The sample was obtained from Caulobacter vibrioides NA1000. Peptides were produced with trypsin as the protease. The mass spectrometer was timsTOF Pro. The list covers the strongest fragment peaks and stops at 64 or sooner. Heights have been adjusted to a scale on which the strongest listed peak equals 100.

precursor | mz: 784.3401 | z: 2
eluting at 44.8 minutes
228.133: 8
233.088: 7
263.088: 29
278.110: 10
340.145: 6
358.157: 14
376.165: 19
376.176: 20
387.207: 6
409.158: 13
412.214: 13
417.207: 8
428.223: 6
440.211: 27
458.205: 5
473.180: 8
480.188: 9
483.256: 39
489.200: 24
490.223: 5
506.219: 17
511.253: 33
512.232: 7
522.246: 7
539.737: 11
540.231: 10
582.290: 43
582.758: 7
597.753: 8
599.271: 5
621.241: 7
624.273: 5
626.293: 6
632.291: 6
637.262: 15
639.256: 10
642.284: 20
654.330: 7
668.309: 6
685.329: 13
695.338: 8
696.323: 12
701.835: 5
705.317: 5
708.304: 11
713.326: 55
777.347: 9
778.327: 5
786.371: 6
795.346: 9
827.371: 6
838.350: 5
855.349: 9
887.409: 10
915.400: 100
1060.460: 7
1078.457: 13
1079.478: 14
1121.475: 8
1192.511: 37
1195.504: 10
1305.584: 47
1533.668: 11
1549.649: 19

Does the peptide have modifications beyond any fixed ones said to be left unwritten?
The answer is no.

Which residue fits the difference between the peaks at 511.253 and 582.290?
The observed gap, 71.037, agrees with the residue mass of alanine (A), 71.037.

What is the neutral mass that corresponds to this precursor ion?
1566.666 Da; that is (m/z − 1.00728) times 2.

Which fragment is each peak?
263.088 -> y2 +DE; 376.176 -> y3 +L; 490.223 -> y4 +N; 855.349 -> y7 +AMY; 511.253 -> b6; 582.290 -> b7 +A; 713.326 -> b8 +M; 915.400 -> b10 +AM; 1078.457 -> b11 +Y; 1192.511 -> b12 +N; 1305.584 -> b13 +L; 358.157 -> y3-18; 473.180 -> y4-17; 1195.504 -> y11-18; 1060.460 -> b11-18; 483.256 -> a6; 685.329 -> a8; 887.409 -> a10; 228.133 -> NL internal; 440.211 -> PDAGV internal; 480.188 -> AMYN internal

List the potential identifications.
APDAGVAMAMYNLDE
Reliability: 98%

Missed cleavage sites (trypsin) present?
No missed cleavages.

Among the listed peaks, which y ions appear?
y2, y3, y4 and y7.